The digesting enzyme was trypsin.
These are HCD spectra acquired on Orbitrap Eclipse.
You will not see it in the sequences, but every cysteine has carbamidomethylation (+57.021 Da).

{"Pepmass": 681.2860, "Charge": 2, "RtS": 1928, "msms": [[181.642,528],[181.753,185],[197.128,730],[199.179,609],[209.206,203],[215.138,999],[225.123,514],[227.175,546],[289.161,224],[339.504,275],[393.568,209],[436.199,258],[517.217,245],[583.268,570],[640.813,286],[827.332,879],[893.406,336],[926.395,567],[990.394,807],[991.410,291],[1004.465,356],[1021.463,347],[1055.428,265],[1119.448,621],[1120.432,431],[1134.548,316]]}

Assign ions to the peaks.
289.161 y2, 436.199 y3, 583.268 y4, 827.332 y6, 990.394 y7, 1119.448 y8, 926.395 b7, 225.123 b2-H2O, 215.138 a2

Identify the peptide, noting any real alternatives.
ELEYDEFM[Oxidation]NR
How sure: secure